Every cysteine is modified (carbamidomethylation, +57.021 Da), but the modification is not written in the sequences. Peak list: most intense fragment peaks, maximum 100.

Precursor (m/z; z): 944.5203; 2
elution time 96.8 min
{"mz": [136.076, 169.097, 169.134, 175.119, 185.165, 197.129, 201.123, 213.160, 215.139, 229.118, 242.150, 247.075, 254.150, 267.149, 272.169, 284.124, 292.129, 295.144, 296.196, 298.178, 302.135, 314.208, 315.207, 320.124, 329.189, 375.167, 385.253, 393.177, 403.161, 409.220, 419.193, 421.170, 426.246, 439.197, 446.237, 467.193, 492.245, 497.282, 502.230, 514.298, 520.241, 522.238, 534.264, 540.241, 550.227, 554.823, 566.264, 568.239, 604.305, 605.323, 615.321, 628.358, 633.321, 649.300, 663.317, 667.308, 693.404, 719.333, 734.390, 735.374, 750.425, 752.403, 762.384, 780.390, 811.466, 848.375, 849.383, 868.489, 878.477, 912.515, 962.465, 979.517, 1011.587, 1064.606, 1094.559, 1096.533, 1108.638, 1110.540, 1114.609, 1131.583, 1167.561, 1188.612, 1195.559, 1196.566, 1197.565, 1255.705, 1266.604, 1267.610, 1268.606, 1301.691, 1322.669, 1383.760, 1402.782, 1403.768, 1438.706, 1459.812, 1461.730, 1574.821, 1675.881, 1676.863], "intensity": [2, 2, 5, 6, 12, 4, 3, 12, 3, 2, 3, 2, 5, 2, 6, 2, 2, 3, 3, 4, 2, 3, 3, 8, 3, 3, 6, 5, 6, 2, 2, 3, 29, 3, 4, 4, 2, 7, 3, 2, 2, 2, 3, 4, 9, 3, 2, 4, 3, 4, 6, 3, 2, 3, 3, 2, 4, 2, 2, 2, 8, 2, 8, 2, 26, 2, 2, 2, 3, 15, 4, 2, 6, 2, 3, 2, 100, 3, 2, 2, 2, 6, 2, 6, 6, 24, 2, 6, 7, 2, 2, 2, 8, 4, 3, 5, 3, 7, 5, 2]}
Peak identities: y(1) = 175.119 | y(2) = 272.169 | y(3) = 385.253 | y(4) = 514.298 | y(7) = 811.466 | y(8) = 912.515 | y(9) = 1011.587 | y(10) = 1108.638 | y(10)^2+ = 554.823 | y(11) = 1255.705 | y(11)^2+ = 628.358 | y(12) = 1402.782 | y(13) = 1459.812 | y(14) = 1574.821 | y(15) = 1675.881 | b(2) = 213.160 | b(3) = 314.208 | b(6) = 633.321 | b(7) = 780.390 | b(3)-18 = 296.196 | b(6)-18 = 615.321 | b(7)-18 = 762.384 | a(2) = 185.165 | a(7) = 752.403 | internal PV-28 = 169.134 | internal PV = 197.129 | internal VT = 201.123 | internal LT = 215.139 | internal FF-28 = 267.149 | internal FF = 295.144 | internal PVT = 298.178 | internal DGF = 320.124 | internal TDGF = 421.170 | internal DGFF = 467.193
Top candidate: VLTDGFFPVTPVTELPR, probability 90%
PTMs: none; Formula: C89H138N20O25; Precursor mass error: +6.3 ppm; Matched intensity: 57%; Backbone bonds with an ion: 13 of 16; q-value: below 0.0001; Species: Myxococcus xanthus
Probable second peptide in the scan: VSDFGLASFLEDASPSSR [z=2] - b(3) = 302.135 | y(4) = 446.237 | y(6) = 604.305 | y(7) = 719.333 | y(8) = 848.375 | y(11) = 1195.559 | y(12) = 1266.604

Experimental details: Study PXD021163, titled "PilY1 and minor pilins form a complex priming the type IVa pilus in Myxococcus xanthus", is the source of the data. The sample was prepared from Myxococcus xanthus DK 1622. Cells lysed in 2% SLS at 95 °C, reduced (TCEP), alkylated (iodoacetamide), acetone precipitated, trypsin digested, C18 desalted; nanoLC C18 120 min gradient on Q Exactive Plus, data-dependent MS/MS, label-free quantification (iBAQ). The peptides result from digestion with trypsin.